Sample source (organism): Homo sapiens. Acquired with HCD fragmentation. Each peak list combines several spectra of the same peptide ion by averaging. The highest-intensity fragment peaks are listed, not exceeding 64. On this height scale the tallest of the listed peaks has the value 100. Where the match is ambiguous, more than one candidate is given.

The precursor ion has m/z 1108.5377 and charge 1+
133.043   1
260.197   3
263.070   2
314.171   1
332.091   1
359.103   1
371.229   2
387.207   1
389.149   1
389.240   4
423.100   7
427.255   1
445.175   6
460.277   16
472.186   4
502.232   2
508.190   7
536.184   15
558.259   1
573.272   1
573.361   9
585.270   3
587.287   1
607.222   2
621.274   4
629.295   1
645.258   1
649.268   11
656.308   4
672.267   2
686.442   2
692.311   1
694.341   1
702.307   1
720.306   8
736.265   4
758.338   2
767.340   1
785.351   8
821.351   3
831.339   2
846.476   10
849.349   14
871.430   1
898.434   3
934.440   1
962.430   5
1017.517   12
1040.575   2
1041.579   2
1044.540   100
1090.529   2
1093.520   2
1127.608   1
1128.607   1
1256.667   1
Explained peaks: C(cam) immonium at 133.043; y2 at 260.197; b2 at 263.070; int IAE at 314.171; b3-CH4SO at 359.103; y3-H2O at 371.229; int C[Carbamidomethyl]II at 387.207; int DC[Carbamidomethyl]I at 389.149; y3 at 389.240; b3 at 423.100; int IIAE at 427.255; y4 at 460.277; b4-CH4SO at 472.186; int DC[Carbamidomethyl]II at 502.232; a4 at 508.190; b4 at 536.184; y5 at 573.361; b5-CH4SO at 585.270; a5 at 621.274; b5 at 649.268; b6-CH4SO at 656.308; y6 at 686.442; a6 at 692.311; b6 at 720.306; b7-CH4SO at 785.351; a7 at 821.351; b7-H2O at 831.339; y7 at 846.476; b7 at 849.349; b8-CH4SO at 898.434; a8 at 934.440; b8 at 962.430; precursor-CH4SO at 1044.540; precursor-H2O at 1090.529
First choice: M[Oxidation]DC[Carbamidomethyl]IIAEIK 99%
Modifications: oxidation on M1 and carbamidomethylation on C3; Explained intensity: 84%